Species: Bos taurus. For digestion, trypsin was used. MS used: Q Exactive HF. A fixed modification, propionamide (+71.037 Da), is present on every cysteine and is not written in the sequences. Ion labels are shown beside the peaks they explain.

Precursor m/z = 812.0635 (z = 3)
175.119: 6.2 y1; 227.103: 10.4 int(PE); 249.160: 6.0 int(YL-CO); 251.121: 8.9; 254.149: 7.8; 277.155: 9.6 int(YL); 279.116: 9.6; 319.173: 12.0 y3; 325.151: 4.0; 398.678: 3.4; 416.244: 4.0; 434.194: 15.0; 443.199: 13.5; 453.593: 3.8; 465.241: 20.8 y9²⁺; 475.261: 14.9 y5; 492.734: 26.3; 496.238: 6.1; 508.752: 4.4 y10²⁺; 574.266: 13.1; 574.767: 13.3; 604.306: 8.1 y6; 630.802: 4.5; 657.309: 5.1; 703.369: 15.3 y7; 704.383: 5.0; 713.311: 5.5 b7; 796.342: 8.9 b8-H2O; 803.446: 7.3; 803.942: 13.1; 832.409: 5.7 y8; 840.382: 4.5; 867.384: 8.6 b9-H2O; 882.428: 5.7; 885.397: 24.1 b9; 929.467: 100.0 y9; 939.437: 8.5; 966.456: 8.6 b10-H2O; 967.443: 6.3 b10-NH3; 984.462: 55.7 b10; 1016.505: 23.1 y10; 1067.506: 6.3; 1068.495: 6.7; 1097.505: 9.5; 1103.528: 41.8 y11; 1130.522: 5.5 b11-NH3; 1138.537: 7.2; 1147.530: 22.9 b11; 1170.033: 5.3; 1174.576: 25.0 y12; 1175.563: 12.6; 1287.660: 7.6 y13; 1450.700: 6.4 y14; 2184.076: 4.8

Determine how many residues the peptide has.
Peptide length = 24 residues.

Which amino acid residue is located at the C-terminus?
It is arginine (R).

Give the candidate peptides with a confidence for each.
{"TPEEGAQTAVYLASSPEVEGVSGR": 0.98}

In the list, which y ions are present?
y1, y3, y5, y6, y7, y8, y9, y10, y11, y12, y13 and y14.

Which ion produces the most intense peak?
Peak at m/z 929.467, assigned y9: the last 9 residues (PEVEGVSGR), charge 1+.